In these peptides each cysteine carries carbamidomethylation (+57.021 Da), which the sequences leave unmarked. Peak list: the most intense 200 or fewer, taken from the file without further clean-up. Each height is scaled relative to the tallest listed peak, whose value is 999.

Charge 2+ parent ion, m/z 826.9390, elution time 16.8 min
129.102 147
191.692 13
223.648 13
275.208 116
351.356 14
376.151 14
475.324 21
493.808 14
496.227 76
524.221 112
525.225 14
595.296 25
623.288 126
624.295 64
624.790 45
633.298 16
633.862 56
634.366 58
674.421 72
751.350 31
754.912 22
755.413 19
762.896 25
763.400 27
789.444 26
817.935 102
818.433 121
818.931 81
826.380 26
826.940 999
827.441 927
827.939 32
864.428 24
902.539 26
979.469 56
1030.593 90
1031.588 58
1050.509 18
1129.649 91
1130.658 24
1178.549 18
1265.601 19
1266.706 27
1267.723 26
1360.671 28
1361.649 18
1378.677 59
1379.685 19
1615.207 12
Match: GSGNAHVQIDAQSIKK
Conf.: firm, 99%
Mods: none
Formula: C69H117N23O24
Mass error: -0.4 ppm
Intensity explained: 94%
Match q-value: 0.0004
Organism: Psylliodes chrysocephalus
Observed mass: 1651.863 Da
Peak identities: 129.102 y1-H2O, 275.208 y2, 475.324 y4, 496.227 a6, 524.221 b6, 525.225 b6 iso1, 595.296 a7, 623.288 b7, 624.295 b7 iso1, 633.298 b13++, 633.862 y11++, 634.366 y11++ iso1, 674.421 y6, 751.350 b8, 754.912 y14++, 755.413 y14++ iso1, 789.444 y7, 817.935 precursor-H2O++, 818.433 precursor-NH3++, 818.931 precursor-NH3++ iso1, 826.940 precursor++, 827.441 precursor++ iso1, 827.939 precursor++ iso2, 864.428 b9, 902.539 y8, 979.469 b10, 1030.593 y9, 1031.588 y9 iso1, 1050.509 b11, 1129.649 y10, 1130.658 y10 iso1, 1178.549 b12, 1265.601 b13, 1266.706 y11, 1360.671 b14-H2O, 1361.649 b14-NH3, 1378.677 b14, 1379.685 b14 iso1

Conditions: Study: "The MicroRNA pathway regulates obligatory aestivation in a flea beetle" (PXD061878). Sample origin: Psylliodes chrysocephalus. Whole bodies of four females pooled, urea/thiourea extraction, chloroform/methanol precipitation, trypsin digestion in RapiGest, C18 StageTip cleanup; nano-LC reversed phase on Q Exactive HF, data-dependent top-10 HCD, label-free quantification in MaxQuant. Recorded for this sample: material: whole body, adult females (pool of 4). For digestion, trypsin was used. Fragmentation was done with HCD.